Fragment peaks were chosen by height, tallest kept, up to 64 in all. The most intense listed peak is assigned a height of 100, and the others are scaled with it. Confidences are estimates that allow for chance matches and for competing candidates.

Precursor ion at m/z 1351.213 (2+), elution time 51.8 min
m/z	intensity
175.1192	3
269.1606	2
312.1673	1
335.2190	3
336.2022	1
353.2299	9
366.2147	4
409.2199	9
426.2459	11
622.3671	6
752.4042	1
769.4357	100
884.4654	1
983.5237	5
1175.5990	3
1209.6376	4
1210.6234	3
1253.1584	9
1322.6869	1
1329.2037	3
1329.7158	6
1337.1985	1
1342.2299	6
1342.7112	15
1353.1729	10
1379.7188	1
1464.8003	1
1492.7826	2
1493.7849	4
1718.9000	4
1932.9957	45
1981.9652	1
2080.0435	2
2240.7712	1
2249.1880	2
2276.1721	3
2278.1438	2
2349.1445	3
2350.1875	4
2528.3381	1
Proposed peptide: VPRPPATLASSMGNLPEVDFPVPPGR (0.90)
PTMs: none
Protein's organism: Homo sapiens
Residues whose order the peaks leave open: V1-P2, P4-M12, G13-N14, P16-E17, P21-V22, P23-G25
Ions assigned:
175.1192	3	y1+
269.1606	2	unassigned
312.1673	1	y3-NH3+
335.2190	3	b3-H2O+
336.2022	1	b3-NH3+
353.2299	9	b3+
366.2147	4	unassigned
409.2199	9	y4-NH3+
426.2459	11	y4+
622.3671	6	y6+
752.4042	1	y7-NH3+
769.4357	100	y7+
884.4654	1	y8+
983.5237	5	y9+
1175.5990	3	unassigned
1209.6376	4	y11+
1210.6234	3	unassigned
1253.1584	9	y24++
1322.6869	1	y12+
1329.2037	3	unassigned
1329.7158	6	unassigned
1337.1985	1	unassigned
1342.2299	6	p-H2O++
1342.7112	15	p-NH3++
1353.1729	10	unassigned
1379.7188	1	b14+
1464.8003	1	a15+
1492.7826	2	b15+
1493.7849	4	y14+
1718.9000	4	b17+
1932.9957	45	b19+
1981.9652	1	unassigned
2080.0435	2	b20+
2240.7712	1	unassigned
2249.1880	2	unassigned
2276.1721	3	b22+
2278.1438	2	unassigned
2349.1445	3	y23+
2350.1875	4	unassigned
2528.3381	1	unassigned

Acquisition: Sample source (organism): Homo sapiens. Proteins were digested with trypsin. Fragmentation was carried out by HCD.